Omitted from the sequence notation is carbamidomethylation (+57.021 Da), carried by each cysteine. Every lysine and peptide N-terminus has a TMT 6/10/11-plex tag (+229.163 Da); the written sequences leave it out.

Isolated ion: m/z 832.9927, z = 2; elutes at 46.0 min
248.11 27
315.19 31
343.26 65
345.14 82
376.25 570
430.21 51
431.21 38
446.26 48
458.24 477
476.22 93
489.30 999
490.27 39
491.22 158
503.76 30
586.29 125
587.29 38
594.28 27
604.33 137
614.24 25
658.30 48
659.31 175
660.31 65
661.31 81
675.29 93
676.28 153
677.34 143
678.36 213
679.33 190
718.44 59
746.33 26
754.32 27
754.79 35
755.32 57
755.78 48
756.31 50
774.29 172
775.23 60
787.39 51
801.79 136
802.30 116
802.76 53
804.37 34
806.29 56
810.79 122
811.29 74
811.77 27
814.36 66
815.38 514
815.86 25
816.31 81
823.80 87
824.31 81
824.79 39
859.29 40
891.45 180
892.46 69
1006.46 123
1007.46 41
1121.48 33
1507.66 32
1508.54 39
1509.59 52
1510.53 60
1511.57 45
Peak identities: 376.25 -> y1 +K, 804.37 -> y3 +AK, 891.45 -> y4 +S, 446.26 -> y4(2+), 1006.46 -> y5 +D, 503.76 -> y5(2+), 1121.48 -> y6 +D, 661.31 -> y8(2+) +SL, 659.31 -> b4, 774.29 -> b5 +D, 787.39 -> y3-17, 746.33 -> a5, 823.80 -> p-18(2+), 660.31 -> b4 isotope, 775.23 -> b5 isotope, 892.46 -> y4 isotope, 1007.46 -> y5 isotope
Match: NSLDDSAKK (99%)
Modifications: only the fixed ones
Elemental formula: C63[13C]12H128N15[15N]3O23
Calculated mass: 1663.9713 Da
Explained intensity: 26%
Bond coverage: 6 of 8
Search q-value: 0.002
Order not fixed by the main ion series: S2-L3, A7-K8

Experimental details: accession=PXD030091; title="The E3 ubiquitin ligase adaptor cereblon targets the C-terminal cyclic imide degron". Organisms in this study: Homo sapiens and Bos taurus. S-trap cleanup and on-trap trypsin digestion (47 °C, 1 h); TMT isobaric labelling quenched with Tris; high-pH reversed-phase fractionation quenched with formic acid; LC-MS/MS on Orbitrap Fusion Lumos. Experimental condition: strain: MM.1S; material: cells. Digestion: trypsin. Peptides were fragmented with CID and the spectra were recorded on Orbitrap Fusion Lumos. Fragment m/z values are accurate only to about 0.5.